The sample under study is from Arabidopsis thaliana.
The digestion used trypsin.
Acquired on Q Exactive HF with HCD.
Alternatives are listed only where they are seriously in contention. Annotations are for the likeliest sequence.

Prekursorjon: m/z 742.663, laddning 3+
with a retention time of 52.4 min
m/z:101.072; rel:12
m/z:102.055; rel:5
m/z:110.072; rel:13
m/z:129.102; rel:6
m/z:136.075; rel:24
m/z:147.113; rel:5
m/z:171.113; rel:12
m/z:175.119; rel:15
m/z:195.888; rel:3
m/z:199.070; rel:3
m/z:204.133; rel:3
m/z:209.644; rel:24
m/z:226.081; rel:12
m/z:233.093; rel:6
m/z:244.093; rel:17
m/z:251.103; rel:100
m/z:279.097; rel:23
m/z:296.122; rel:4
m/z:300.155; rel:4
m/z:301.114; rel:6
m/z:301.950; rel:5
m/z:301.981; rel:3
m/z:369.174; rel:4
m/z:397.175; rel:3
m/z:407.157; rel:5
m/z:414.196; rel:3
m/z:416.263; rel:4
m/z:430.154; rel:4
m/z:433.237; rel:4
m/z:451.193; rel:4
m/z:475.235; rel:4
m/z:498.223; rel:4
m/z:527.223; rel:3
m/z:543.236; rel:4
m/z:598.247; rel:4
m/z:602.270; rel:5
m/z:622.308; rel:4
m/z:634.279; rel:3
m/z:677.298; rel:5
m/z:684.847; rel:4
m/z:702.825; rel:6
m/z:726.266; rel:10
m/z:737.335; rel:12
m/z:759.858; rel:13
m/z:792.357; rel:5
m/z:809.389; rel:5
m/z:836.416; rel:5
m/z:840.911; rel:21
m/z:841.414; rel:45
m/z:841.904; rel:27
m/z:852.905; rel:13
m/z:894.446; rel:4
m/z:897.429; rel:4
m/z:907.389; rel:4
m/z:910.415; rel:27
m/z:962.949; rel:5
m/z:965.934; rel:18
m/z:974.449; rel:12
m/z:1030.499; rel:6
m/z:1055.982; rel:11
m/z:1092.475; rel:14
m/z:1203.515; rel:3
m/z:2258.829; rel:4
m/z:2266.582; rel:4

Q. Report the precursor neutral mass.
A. 2224.967 Da, from (m/z − 1.00728) × 3.

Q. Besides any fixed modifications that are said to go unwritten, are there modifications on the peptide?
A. No reportable modification.

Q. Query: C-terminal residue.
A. Lysine, written K.

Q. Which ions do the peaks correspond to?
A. 101.07 = Q immonium, 102.06 = E immonium, 129.10 = y1-18, 136.08 = Y immonium, 147.11 = y1, 244.09 = int(QD), 251.10 = a2, 279.10 = b2, 407.16 = b3, 433.24 = y4, 602.27 = y11-17^2+, 677.30 = y6, 702.83 = y13^2+, 759.86 = y14^2+, 809.39 = y15^2+, 852.91 = y16^2+, 910.42 = y17^2+, 965.93 = y18-17^2+, 974.45 = y18^2+, 1055.98 = y19^2+, 1092.48 = y10, 1203.52 = y11-17

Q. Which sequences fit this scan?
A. DYQDSVNALQGKDDEDQSAK
Estimated confidence: high, 99%

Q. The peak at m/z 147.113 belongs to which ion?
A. The peak at m/z 147.113 comes from y1, that is, the last residue (K), charge 1+.

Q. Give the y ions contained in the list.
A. y1, y4, y6, y10, y13, y14, y15, y16, y17, y18 and y19.

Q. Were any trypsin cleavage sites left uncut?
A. Missed cleavages: 1; C-terminal to K12.